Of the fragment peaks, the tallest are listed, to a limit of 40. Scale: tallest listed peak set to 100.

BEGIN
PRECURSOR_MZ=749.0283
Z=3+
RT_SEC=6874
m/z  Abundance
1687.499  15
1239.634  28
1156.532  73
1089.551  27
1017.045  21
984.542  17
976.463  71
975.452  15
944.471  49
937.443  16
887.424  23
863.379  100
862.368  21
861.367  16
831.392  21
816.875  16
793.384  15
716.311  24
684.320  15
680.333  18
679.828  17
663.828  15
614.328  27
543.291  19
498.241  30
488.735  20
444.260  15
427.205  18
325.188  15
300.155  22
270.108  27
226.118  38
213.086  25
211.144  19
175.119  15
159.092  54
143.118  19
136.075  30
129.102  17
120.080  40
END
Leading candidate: FPQVAATGDGPDIIFW[Dioxidation]AHDR
Est. probability: 0.85
Mods: dioxidation on W16
Chemical formula: C102H145N27O31
Calculated mass: 2244.0600 Da
Mass error: +1.4 ppm
Backbone bonds with an ion: 10 of 19
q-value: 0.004
Protein: Maltose/maltodextrin-binding periplasmic protein (malE, P0AEX9)
Species: Escherichia coli
Peaks accounted for: Imm-F (120.080), Imm-W (159.092), y1 (175.119), internal PD (213.086), internal PQ (226.118), internal DGP (270.108), internal PQV (325.188), y3 (427.205), y7^2+ (488.735), y4 (498.241), b5 (543.291), b6 (614.328), y11^2+ (679.828), y11^2+ 13C (680.333), y5 (716.311), y6 (863.379), b9 (887.424), y7 (976.463), y8 (1089.551), b12 (1156.532)

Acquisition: Derived from Homo sapiens. Sample conditions: material: recombinant DNMT3A1 (1-427) in complex with H3Kc36me2 nucleosomes; treatment: EDC/sulfo-NHS cross-linking; extract: gel bands above DNMT3A1 1-427, tryptic digest. Proteins were proteolysed with trypsin. What were the spectra measured on? Orbitrap Fusion Lumos.